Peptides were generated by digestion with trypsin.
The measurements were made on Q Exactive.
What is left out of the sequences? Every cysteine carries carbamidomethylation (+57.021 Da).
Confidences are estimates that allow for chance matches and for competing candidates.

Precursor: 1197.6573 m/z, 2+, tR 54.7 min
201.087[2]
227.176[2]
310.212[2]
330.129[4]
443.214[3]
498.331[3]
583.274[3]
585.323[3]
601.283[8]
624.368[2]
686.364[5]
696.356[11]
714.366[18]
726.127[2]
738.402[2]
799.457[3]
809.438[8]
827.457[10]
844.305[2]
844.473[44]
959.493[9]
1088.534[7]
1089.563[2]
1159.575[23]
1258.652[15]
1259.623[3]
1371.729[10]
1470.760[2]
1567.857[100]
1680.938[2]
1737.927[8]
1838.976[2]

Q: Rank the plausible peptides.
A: LLAEETGLPVLVAEDPLTCVVR, 0.99

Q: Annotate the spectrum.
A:
- 201.087: internal-AE
- 227.176: b2
- 310.212: internal-LPV
- 330.129: internal-AEE
- 443.214: internal-LAEE
- 686.364: y12^2
- 696.356: b7-18
- 714.366: b7
- 799.457: a8
- 809.438: b8-18
- 827.457: b8
- 844.473: y7
- 959.493: y8
- 1088.534: y9
- 1159.575: y10
- 1258.652: y11
- 1371.729: y12
- 1567.857: y14
- 1680.938: y15
- 1737.927: y16
- 1838.976: y17

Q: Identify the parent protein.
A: Cell shape-determining protein MreB (mreB_2, A0A081V893, Burkholderia cepacia), residues 307 to 328 (other genes whose proteins hold it: 1).

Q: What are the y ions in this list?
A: y7, y8, y9, y10, y11, y12, y14, y15, y16 and y17.

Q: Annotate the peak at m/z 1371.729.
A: You are looking at y12 at m/z 1371.729, which corresponds to the last 12 residues (LVAEDPLTCVVR), charge 1+.